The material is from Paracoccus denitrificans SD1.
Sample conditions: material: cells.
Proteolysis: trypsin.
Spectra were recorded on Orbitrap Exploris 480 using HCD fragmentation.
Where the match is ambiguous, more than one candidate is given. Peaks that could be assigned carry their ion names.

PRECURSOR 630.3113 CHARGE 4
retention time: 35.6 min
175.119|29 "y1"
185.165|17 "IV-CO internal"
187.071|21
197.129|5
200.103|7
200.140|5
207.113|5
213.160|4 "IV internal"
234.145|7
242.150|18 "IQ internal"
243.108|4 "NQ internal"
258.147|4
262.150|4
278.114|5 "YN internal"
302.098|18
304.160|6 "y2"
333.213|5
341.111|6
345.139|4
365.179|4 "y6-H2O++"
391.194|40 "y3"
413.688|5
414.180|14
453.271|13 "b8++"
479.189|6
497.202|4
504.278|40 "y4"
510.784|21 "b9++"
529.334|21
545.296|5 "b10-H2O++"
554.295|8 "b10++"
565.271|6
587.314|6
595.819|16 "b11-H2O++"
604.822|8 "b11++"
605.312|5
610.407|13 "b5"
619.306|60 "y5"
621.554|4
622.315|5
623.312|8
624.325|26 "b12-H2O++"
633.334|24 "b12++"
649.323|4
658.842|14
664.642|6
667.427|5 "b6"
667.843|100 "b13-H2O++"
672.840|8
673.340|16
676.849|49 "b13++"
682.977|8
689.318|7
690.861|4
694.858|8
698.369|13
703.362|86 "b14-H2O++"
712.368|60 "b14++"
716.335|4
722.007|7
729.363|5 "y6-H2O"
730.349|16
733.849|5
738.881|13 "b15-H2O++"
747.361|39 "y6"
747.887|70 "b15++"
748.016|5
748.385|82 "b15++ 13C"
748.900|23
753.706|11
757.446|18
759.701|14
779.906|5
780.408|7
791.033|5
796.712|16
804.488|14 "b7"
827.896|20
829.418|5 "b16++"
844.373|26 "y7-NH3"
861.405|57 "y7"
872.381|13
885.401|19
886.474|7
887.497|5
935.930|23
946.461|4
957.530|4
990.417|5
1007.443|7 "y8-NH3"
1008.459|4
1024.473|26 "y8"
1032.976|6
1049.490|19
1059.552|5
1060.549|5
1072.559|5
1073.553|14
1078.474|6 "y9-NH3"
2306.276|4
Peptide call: RIQIVGHTDSTGSAAYNQDLSER [99%]
Modified residues: none; Molecular formula: C104H168N34O39; Calculated monoisotopic mass: 2517.2208 Da; Precursor mass error: -1.9 ppm; Matched intensity: 64%; Bond coverage: 18 of 22; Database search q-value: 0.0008; Measured neutral mass: 2517.216 Da; Order taken from the database: R1-V5